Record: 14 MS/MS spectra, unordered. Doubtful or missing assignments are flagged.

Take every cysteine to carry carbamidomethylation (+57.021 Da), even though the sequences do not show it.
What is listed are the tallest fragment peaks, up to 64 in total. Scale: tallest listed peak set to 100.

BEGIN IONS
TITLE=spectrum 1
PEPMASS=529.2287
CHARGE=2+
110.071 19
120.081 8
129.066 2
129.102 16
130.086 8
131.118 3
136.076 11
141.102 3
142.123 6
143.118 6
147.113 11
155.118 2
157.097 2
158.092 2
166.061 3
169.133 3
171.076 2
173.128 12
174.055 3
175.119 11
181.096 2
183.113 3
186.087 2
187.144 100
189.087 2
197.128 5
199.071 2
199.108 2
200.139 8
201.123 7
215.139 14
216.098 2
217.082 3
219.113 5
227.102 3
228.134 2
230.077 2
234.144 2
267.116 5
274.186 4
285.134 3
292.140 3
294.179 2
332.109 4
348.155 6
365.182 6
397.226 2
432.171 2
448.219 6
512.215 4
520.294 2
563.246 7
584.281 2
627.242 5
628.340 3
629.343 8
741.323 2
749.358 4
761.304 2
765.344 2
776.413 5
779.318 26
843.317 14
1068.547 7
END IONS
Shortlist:
  TISEDM(ox)W(diox)K, 0.90
Molecular formula: C44H68N10O18S
Share of listed intensity explained: 53%
Assignments: y1 147.113; y2 365.182; y3 512.215; y4 627.242; y6 843.317; b2 215.139; y1-H2O 129.102; y1-NH3 130.086; y2-NH3 348.155; y3-CH4SO 448.219; y4-CH4SO 563.246; y6-CH4SO 779.318; b2-H2O 197.128; a2 187.144; internal-SED 332.109

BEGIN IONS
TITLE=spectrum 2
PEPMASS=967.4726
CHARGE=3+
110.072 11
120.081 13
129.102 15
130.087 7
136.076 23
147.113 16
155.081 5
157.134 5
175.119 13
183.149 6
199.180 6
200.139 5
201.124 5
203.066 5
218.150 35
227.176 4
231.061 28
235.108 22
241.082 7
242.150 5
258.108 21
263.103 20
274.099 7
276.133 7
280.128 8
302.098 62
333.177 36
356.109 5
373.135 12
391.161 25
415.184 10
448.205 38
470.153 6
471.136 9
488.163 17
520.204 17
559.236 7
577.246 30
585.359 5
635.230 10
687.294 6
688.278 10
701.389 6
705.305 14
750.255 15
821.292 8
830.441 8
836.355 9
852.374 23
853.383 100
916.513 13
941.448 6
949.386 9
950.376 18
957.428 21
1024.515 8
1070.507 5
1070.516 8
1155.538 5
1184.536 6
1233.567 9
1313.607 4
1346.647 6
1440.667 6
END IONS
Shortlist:
  QLRDDEEALYLLQQCGHNVEEALR via the M+1 peak, 0.90
Molecular formula: C122H195N37O43S
Share of listed intensity explained: 14%
Assignments: y1 175.119; y7 830.441; y9 1024.515; y10 1184.536; y12 1440.667; b2 242.150; b8 957.428; b9 1070.516; b10 1233.567; b11 1346.647; H immonium 110.072; Y immonium 136.076

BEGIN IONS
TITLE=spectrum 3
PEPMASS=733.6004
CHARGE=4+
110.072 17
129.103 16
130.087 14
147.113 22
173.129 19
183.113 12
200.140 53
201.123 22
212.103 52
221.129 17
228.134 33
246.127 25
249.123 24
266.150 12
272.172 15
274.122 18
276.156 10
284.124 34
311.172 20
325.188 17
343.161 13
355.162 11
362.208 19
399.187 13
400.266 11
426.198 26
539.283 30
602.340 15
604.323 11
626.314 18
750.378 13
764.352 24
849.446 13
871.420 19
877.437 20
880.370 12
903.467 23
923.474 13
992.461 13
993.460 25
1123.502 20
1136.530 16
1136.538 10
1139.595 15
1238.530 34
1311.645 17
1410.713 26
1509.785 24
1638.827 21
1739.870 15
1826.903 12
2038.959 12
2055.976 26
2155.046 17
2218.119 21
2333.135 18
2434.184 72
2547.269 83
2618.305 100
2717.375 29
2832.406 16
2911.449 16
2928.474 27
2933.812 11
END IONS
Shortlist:
  ESVTSCIVDNSTEVVGDHVGIW(diox)DRPK, 0.35
Assignments: y1 147.113; y3 400.266; y7 903.467; y9 1139.595; y11 1311.645; y12 1410.713; y13 1509.785; y14 1638.827; y15 1739.870; y16 1826.903; y18 2055.976; y19 2155.046; y1-H2O 129.103; y1-NH3 130.087; y18-NH3 2038.959; b4-H2O 399.187; H immonium 110.072

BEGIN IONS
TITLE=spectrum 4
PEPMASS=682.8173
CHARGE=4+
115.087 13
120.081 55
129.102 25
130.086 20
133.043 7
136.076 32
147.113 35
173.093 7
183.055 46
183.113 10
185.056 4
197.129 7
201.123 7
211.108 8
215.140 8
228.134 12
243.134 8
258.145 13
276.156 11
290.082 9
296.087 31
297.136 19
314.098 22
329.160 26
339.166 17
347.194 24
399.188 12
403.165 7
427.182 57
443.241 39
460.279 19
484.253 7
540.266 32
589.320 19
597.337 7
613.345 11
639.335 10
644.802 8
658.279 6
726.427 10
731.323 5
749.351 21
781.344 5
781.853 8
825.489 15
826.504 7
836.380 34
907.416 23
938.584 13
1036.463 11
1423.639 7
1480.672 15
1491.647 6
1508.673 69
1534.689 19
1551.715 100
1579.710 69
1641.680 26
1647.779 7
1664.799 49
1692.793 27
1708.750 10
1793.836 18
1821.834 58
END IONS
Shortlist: no reliable match

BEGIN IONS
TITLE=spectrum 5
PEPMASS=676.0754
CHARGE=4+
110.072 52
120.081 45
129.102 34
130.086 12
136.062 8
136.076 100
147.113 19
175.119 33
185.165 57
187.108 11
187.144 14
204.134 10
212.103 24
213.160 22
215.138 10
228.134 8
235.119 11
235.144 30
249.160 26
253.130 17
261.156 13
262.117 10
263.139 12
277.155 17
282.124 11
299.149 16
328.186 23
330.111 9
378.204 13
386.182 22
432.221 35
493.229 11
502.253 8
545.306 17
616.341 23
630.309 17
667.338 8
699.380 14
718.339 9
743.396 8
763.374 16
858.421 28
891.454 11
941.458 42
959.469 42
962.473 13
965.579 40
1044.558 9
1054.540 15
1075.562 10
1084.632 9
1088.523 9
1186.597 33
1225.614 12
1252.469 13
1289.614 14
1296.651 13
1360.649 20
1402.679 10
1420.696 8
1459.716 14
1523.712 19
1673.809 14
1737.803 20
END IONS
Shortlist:
  LNHHQIDTINFSPNSGYM(ox)ALGNNK, 0.75
Assignments: y1 147.113; y2 261.156; y4 432.221; y5 545.306; y6 616.341; y7 763.374; b2 228.134; b4 502.253; b5 630.309; b6 743.396; b7 858.421; b8 959.469; b10 1186.597; b11^2 667.338; b12 1420.696; y1-H2O 129.102; y1-NH3 130.086; y7-CH4SO 699.380; b8-H2O 941.458; b9-H2O 1054.540; b12-H2O 1402.679; internal-TI-CO 187.144; internal-PN 212.103; internal-TI 215.138; internal-NF 262.117; H immonium 110.072; F immonium 120.081; Y immonium 136.076

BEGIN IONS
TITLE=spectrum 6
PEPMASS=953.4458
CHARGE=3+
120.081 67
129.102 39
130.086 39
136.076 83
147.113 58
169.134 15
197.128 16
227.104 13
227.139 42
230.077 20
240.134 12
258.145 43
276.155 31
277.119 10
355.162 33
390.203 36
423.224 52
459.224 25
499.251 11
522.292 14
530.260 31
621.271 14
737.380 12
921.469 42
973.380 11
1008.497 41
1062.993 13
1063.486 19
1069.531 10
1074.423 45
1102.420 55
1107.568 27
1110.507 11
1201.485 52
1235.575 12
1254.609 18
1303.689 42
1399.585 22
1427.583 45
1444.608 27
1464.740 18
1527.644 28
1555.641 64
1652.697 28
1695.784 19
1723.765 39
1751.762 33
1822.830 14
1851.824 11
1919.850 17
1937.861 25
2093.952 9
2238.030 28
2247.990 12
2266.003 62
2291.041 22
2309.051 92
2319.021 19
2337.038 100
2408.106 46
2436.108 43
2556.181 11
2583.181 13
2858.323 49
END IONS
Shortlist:
  ALY(ph)CAISNEVPEQPVVSPSSGAVFEK, 0.95
Molecular formula: C123H193N30O44PS
Share of listed intensity explained: 79%
Assignments: y1 147.113; y2 276.155; y3 423.224; y4 522.292; y7 737.380; y9 921.469; y10 1008.497; y11 1107.568; y13 1303.689; b8 973.380; b9 1102.420; b10 1201.485; b12 1427.583; b13 1555.641; b14 1652.697; b15 1751.762; b17 1937.861; b21 2266.003; b22 2337.038; b23 2436.108; b24 2583.181; y1-H2O 129.102; y1-NH3 130.086; y2-H2O 258.145; b17-H2O 1919.850; b21-H2O 2247.990; b22-H2O 2319.021; a9 1074.423; a12 1399.585; a13 1527.644; a15 1723.765; a22 2309.051; a23 2408.106; p 2858.323; internal-VP-CO 169.134; internal-VP 197.128; internal-PE 227.104; internal-FE 277.119; internal-PEQ 355.162; internal-PSSGAV 499.251; F immonium 120.081; Y immonium 136.076

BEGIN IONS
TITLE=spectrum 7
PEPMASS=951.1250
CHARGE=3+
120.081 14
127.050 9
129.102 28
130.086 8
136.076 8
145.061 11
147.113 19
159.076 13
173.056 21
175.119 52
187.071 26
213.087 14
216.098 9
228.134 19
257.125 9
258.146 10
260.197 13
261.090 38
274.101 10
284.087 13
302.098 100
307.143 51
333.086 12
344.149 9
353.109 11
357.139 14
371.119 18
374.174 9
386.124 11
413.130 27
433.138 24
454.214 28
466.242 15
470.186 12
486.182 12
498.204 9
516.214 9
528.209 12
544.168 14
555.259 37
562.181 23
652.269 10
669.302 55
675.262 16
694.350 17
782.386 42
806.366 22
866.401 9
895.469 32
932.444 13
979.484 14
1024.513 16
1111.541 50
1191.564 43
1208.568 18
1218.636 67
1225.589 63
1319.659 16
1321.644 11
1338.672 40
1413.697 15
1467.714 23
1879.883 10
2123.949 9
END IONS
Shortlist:
  SAVQQLVEDMVNTDKPDLGDLDQYR via the M+2 peak, 0.80
Assignments: y1 175.119; y3 466.242; y5 694.350; y7 866.401; y8 979.484; y10 1191.564; y11 1319.659; y16 1879.883; y18 2123.949; b2 159.076; b3 258.146; Y immonium 136.076

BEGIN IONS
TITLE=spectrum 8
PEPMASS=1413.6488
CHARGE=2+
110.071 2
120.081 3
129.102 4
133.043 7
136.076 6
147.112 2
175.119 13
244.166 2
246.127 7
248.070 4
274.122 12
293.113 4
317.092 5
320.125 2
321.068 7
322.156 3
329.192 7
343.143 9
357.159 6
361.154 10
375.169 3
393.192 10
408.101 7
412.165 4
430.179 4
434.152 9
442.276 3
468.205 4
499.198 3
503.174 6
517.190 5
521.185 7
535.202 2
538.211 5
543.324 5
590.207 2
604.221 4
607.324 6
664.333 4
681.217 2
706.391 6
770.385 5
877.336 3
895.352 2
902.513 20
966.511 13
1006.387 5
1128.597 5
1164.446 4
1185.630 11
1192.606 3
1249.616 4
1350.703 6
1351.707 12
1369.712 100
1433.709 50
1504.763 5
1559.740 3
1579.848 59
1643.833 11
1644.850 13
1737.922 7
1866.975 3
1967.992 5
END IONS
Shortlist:
  CLSCCLTEGTPIPSGPEPVYTIAM(ox)R via the M+1 peak, 0.99
Molecular formula: C119H193N31O40S4
Share of listed intensity explained: 81%
Assignments: y1 175.119; y2 322.156; y3 393.192; y5 607.324; y6 770.385; y8 966.511; y10 1192.606; y11 1249.616; y13 1433.709; y15 1643.833; b2 274.122; b3 361.154; b4 521.185; b5 681.217; b7 895.352; y3-CH4SO 329.192; y4-CH4SO 442.276; y5-CH4SO 543.324; y6-CH4SO 706.391; y8-CH4SO 902.513; y11-CH4SO 1185.630; y13-CH4SO 1369.712; y15-CH4SO 1579.848; y17-CH4SO 1737.922; b3-H2O 343.143; b4-H2O 503.174; b7-H2O 877.336; b8-H2O 1006.387; b10-H2O 1164.446; a1 133.043; a2 246.127; internal-CLT-H2O 357.159; internal-CLT 375.169; internal-SCC 408.101; internal-CCL 434.152; internal-CCLT 535.202; Y immonium 136.076; y15 iso1 1644.850

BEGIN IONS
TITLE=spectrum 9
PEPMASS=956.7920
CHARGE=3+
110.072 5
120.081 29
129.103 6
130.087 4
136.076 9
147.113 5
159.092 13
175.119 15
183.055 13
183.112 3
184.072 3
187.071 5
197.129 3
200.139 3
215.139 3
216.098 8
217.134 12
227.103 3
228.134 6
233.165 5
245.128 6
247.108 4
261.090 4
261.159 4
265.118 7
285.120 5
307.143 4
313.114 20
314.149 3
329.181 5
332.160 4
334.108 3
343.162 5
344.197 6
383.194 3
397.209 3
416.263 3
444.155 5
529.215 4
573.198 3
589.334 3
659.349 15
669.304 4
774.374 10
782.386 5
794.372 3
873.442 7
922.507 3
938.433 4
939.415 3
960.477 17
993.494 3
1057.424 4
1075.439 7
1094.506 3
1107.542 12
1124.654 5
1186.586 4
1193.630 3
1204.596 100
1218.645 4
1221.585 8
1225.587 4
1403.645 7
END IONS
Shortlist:
  LNDAEDGCTVFITNIPFSVDNEQLR via the M+1 peak, 0.90
Molecular formula: C123H191N33O44S
Share of listed intensity explained: 60%
Assignments: y1 175.119; y3 416.263; y5 659.349; y6 774.374; y7 873.442; y8 960.477; y9 1107.542; y10 1204.596; b2 228.134; b3 343.162; b10 1075.439; y10-H2O 1186.586; b10-H2O 1057.424; a2 200.139; internal-DA 187.071; internal-IT-H2O 197.129; internal-IT 215.139; internal-TN 216.098; internal-PF-CO 217.134; internal-FI-CO 233.165; internal-PF 245.128; internal-FI 261.159; internal-PFS-H2O 314.149; internal-ITN 329.181; internal-PFS 332.160; F immonium 120.081

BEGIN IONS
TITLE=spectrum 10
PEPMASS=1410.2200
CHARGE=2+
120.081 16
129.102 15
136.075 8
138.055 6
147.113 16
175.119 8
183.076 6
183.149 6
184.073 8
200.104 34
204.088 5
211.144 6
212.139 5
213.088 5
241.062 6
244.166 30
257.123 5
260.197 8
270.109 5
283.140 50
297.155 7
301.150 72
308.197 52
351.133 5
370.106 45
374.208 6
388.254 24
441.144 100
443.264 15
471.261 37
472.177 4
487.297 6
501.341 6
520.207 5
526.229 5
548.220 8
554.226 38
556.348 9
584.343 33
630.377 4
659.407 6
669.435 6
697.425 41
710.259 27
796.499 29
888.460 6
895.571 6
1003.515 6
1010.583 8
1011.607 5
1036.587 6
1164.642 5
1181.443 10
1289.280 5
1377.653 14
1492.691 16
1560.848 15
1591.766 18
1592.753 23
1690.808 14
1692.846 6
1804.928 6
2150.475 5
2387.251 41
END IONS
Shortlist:
  AQTMPPIYLLVVDTCLDEEELGALK via the M+1 peak, 0.99
Molecular formula: C125H204N28O41S2
Share of listed intensity explained: 49%
Assignments: y1 147.113; y2 260.197; y4 388.254; y5 501.341; y6 630.377; y8 888.460; y12 1377.653; y13 1492.691; y14 1591.766; y15 1690.808; y21 2387.251; b2 200.104; b3 301.150; y1-H2O 129.102; b2-NH3 183.076; b3-H2O 283.140; internal-PPI 308.197; internal-PIY 374.208; internal-PPIY 471.261; internal-PPIYL 584.343; internal-PPIYLL 697.425; Y immonium 136.075

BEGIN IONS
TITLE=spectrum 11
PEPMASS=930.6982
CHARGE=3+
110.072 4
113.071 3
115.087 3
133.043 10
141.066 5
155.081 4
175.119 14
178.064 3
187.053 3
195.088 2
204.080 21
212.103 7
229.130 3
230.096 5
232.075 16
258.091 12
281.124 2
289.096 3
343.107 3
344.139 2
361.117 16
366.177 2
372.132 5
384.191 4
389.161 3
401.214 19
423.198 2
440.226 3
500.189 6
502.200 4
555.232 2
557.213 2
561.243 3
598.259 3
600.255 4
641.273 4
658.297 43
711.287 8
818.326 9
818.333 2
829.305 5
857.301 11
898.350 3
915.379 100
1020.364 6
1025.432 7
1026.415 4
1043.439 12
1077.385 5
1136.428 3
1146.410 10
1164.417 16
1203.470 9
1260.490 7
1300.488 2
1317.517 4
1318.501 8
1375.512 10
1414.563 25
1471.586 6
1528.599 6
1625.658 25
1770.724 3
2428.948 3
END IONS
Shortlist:
  CAECAAGHYGSPGGPGGCQPCPCPER via the M+1 peak, 0.99
Molecular formula: C110H165N37O39S5
Share of listed intensity explained: 90%
Assignments: y1 175.119; y3 401.214; y4 561.243; y4^2 281.124; y5 658.297; y6 818.326; y7 915.379; y8 1043.439; y9 1203.470; y10 1260.490; y11 1317.517; y12 1414.563; y13 1471.586; y14 1528.599; y15 1625.658; y23 2428.948; b2 232.075; b3 361.117; b8 857.301; b9 1020.364; b10 1077.385; b11 1164.417; b13 1318.501; b14 1375.512; y3-NH3 384.191; y5-NH3 641.273; y7-NH3 898.350; y8-H2O 1025.432; y8-NH3 1026.415; b3-H2O 343.107; b11-H2O 1146.410; b13-H2O 1300.488; a1 133.043; a2 204.080; a8 829.305; a11 1136.428; internal-PG 155.081; internal-GH 195.088; internal-PGG 212.103; internal-PC-CO 230.096; internal-PC 258.091; internal-CQ 289.096; internal-PGGPG 366.177; internal-PGGC 372.132; internal-PGGPGG 423.198; internal-PGGCQ 500.189; H immonium 110.072

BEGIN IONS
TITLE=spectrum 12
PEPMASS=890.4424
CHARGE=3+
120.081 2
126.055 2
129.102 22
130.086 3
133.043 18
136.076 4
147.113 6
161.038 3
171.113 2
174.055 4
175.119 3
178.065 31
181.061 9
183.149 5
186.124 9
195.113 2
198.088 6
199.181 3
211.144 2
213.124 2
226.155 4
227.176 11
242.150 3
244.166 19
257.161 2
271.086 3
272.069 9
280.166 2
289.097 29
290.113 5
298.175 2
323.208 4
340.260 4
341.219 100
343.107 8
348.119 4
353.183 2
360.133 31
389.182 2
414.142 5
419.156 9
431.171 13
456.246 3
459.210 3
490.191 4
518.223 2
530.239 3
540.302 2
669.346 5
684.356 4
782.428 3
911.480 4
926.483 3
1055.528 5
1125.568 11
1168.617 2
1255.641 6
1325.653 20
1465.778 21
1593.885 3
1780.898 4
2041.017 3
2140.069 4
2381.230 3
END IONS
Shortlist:
  CQAAVAW(diox)EAGKPLSIEEIEVDPPK, 0.80
Assignments: y1 147.113; y2 244.166; y3 341.219; y3^2 171.113; y4 456.246; y6 684.356; y8 926.483; y9 1055.528; y10 1168.617; y11 1255.641; y13 1465.778; y14 1593.885; y19 2140.069; y22 2381.230; b2 289.097; b3 360.133; b4 431.171; b5 530.239; y1-H2O 129.102; y1-NH3 130.086; y2-H2O 226.155; y3-H2O 323.208; b2-H2O 271.086; b2-NH3 272.069; b3-NH3 343.107; b4-NH3 414.142; a1 133.043; internal-PL-CO 183.149; internal-GK 186.124; internal-PP 195.113; internal-PL 211.144; internal-AAV 242.150; internal-AGK 257.161; internal-PLS-H2O 280.166; internal-AW(diox) 290.113; internal-PLS 298.175; internal-W(diox)E 348.119; internal-VAW(diox) 389.182; internal-AW(diox)E 419.156; internal-SIEE 459.210; internal-AW(diox)EA 490.191; internal-VAW(diox)E 518.223; internal-PLSIE 540.302; internal-PLSIEE 669.346

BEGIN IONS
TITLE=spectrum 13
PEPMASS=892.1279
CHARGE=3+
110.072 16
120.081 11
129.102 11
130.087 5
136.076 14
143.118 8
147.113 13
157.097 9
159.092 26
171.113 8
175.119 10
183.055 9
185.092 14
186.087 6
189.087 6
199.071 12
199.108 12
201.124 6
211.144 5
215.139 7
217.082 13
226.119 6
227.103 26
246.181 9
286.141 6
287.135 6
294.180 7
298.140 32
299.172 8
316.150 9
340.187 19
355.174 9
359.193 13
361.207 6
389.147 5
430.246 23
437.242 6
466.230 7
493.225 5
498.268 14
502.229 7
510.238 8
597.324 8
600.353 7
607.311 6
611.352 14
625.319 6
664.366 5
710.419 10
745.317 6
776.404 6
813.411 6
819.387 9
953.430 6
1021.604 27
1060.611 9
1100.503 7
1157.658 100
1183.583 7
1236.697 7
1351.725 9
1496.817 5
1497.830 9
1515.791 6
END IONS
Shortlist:
  DTVWSVLTGQAYDNTPTIVLHDVK via the M+2 peak, 0.99
Molecular formula: C120H186N30O39
Share of listed intensity explained: 37%
Assignments: y1 147.113; y2 246.181; y3 361.207; y4 498.268; y5 611.352; y6 710.419; y9 1021.604; y11 1236.697; y12 1351.725; b2 217.082; b3 316.150; b4 502.229; y1-H2O 129.102; y1-NH3 130.087; b2-H2O 199.071; b3-H2O 298.140; a2 189.087; internal-TGQ 287.135; H immonium 110.072; Y immonium 136.076; W immonium 159.092

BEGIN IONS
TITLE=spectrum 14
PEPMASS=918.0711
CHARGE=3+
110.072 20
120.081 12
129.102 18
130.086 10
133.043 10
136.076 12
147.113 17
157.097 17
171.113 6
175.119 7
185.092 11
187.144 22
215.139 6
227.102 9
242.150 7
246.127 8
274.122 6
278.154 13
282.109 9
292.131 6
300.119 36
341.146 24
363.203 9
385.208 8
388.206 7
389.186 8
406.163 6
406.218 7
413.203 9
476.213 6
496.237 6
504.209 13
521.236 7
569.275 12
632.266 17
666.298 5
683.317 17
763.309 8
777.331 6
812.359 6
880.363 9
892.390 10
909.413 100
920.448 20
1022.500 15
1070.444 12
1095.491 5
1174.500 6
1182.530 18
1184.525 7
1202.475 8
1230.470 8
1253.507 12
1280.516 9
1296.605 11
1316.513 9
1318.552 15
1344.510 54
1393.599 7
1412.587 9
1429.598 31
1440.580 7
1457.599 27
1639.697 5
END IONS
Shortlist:
  PSDLMNM(ox)QHCNLLCLPENYQMK, 0.55
  PSDLM(ox)NMQHCNLLCLPENYQMK, 0.45
Localization is not certain.
Assignments for the first candidate: y1 147.113; y2 278.154; y4 569.275; y5 683.317; y6 812.359; y7 909.413; y8 1022.500; y9 1182.530; b2 185.092; b3 300.119; b4 413.203; b9 1070.444; b10 1230.470; b11 1344.510; b12 1457.599; y1-H2O 129.102; y1-NH3 130.086; y3-NH3 389.186; y5-NH3 666.298; y7-NH3 892.390; b3-H2O 282.109; b11-CH4SO 1280.516; b12-CH4SO 1393.599; b12-NH3 1440.580; b13-NH3^2 777.331; a2 157.097; a4 385.208; a10 1202.475; a11 1316.513; a12 1429.598; internal-PE 227.102; internal-LC-CO 246.127; internal-LC 274.122; internal-YQ 292.131; internal-PEN 341.146; internal-PENY 504.209; internal-PENYQ 632.266; internal-PENYQM 763.309; H immonium 110.072; C(cam) immonium 133.043; Y immonium 136.076

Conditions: The study's record names Spodoptera frugiperda and Trichoplusia ni. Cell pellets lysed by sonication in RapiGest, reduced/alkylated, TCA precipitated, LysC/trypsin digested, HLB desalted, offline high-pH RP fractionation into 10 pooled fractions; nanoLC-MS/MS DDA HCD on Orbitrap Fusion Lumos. Cleaved with trypsin. Where isotope peaks gave a fragment's charge, it was converted to its singly charged m/z.